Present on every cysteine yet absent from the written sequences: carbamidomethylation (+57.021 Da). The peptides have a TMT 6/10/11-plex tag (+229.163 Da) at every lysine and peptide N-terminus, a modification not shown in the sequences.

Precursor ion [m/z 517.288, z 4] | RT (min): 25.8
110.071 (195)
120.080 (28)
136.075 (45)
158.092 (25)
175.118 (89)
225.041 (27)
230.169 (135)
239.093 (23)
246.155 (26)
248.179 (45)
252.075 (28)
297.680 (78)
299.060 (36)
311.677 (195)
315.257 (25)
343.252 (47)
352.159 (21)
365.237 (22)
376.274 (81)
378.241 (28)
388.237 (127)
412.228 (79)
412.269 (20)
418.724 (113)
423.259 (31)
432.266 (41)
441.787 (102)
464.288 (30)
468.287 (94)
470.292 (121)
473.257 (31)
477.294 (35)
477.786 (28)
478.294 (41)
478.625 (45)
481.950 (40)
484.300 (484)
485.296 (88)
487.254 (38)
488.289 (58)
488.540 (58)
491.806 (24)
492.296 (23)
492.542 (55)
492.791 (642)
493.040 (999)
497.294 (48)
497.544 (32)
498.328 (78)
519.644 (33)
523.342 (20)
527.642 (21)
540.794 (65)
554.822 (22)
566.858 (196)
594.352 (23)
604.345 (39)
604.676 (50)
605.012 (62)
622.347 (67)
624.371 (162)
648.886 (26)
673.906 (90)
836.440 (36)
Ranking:
#1 SAPHVDHIKIPS[+79.9663]AR 99%
Modified residues: phosphorylation on S12
Theoretical neutral mass: 2065.1240 Da
Explained intensity: 61%
Bond coverage: 8 of 13
Protein: E3 ubiquitin-protein ligase RBBP6 isoform 1 (rbbp6, E7EXE9)
Matched peaks:
110.071 (195) <immonium H>
120.080 (28) <?>
136.075 (45) <?>
158.092 (25) <y1-NH3>
175.118 (89) <y1>
225.041 (27) <?>
230.169 (135) <tag ion>
239.093 (23) <?>
246.155 (26) <y2>
248.179 (45) <?>
252.075 (28) <?>
297.680 (78) <?>
299.060 (36) <?>
311.677 (195) <b4²⁺>
315.257 (25) <?>
343.252 (47) <?>
352.159 (21) <internal HVD>
365.237 (22) <?>
376.274 (81) <?>
378.241 (28) <?>
388.237 (127) <b2>
412.228 (79) <y4-H3PO4>
412.269 (20) <?>
418.724 (113) <b6²⁺>
423.259 (31) <?>
432.266 (41) <?>
441.787 (102) <y6-H3PO4²⁺>
464.288 (30) <?>
468.287 (94) <?>
470.292 (121) <?>
473.257 (31) <?>
477.294 (35) <?>
477.786 (28) <?>
478.294 (41) <?>
478.625 (45) <?>
481.950 (40) <b9³⁺>
484.300 (484) <?>
485.296 (88) <?>
487.254 (38) <b7²⁺>
488.289 (58) <?>
488.540 (58) <?>
491.806 (24) <?>
492.296 (23) <?>
492.542 (55) <?>
492.791 (642) <precursor-H3PO4⁴⁺>
493.040 (999) <precursor-H3PO4⁴⁺ M+1>
497.294 (48) <?>
497.544 (32) <?>
498.328 (78) <y7-H3PO4²⁺>
519.644 (33) <b10³⁺>
523.342 (20) <?>
527.642 (21) <?>
540.794 (65) <?>
554.822 (22) <?>
566.858 (196) <y8-H3PO4²⁺>
594.352 (23) <a4>
604.345 (39) <?>
604.676 (50) <?>
605.012 (62) <?>
622.347 (67) <b4>
624.371 (162) <y9-H3PO4²⁺>
648.886 (26) <?>
673.906 (90) <y10-H3PO4²⁺>
836.440 (36) <b6>

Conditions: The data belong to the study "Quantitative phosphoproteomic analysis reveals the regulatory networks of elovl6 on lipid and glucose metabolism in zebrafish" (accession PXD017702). The sample is from Danio rerio. Recorded for this sample: material: liver; extract: IMAC phosphopeptide enrichment; tmt mix: wild type and elovl6 knockout livers. For digestion, trypsin was used. These are HCD spectra acquired on Q Exactive Plus.